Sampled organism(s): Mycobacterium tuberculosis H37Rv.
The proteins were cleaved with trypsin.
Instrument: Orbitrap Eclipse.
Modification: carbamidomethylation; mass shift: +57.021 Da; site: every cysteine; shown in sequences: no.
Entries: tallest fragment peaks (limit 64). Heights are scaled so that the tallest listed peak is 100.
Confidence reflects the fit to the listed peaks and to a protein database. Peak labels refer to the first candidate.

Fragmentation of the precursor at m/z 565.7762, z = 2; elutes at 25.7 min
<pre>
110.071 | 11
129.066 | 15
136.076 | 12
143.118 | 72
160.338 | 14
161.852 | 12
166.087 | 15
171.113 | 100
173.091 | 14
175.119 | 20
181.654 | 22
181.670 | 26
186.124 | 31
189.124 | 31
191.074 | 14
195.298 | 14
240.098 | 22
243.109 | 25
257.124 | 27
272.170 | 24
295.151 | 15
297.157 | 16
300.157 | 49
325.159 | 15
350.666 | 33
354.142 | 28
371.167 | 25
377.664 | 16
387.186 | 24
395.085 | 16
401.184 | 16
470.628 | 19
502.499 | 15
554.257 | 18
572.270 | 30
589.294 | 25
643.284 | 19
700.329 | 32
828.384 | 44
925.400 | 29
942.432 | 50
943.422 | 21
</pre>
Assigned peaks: y2 +VA at 189.124 | b2 +VA at 171.113 | b3 +E at 300.157 | b4 +S at 387.186 | b6 +GQ at 572.270 | b7 +Q at 700.329 | b8 +Q at 828.384 | b9 +N at 942.432 | y9-NH3 at 943.422 | b6-H2O at 554.257 | b9-NH3 at 925.400 | a2 at 143.118 | int(QN) at 243.109 | int(QQ) at 257.124 | int(QQN) at 371.167
Likeliest peptide: VAESGQQQNVA
Estimated confidence: 99%
Modified residues: none; Calculated mass: 1129.5364 Da; Precursor error: +1.3 ppm; Protein match: Acyltransferase PapA3 (papA3, P9WIK5)